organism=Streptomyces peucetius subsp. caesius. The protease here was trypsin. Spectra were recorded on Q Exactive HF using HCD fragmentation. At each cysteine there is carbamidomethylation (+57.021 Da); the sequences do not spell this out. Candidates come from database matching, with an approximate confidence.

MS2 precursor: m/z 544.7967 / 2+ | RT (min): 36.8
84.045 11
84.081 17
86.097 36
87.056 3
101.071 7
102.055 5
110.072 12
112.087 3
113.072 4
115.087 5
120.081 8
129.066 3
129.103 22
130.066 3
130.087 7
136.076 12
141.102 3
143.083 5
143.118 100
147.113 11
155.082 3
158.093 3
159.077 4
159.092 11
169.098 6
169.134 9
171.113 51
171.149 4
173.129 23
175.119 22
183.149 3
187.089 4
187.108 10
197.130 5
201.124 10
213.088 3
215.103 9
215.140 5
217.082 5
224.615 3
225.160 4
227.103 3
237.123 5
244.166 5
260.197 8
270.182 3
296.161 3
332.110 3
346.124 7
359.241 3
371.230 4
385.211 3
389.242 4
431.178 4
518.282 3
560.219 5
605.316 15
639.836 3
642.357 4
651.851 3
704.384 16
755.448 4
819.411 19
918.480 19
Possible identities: {"AVVDVSEELK": 0.99}
Theoretical neutral mass: 1087.5761 Da
Explained intensity: 64%
From protein: Peptide chain release factor 2 (prfB, A0ABY6I5Y6)
Protein's organism: Streptomyces peucetius
Observed mass: 1087.579 Da
Order not fixed by the main ion series: A1-V2
Explained peaks: 143.12 a2, 171.11 b2, 86.10 imm(L/I), 129.10 y1-H2O, 918.48 y8, 819.41 y7, 84.08 imm(K-NH3), 704.38 y6, 605.32 y5, 84.05 imm(E-H2O), 147.11 y1, 187.11 VS internal, 215.10 VD internal, 260.20 y2, 130.09 y1-NH3, 346.12 SEE internal, 169.10 VS-H2O internal, 102.06 imm(E), 217.08 SE internal, 431.18 DVSE internal, 389.24 y3, 371.23 y3-H2O, 385.21 b4, 518.28 y4, 270.18 b3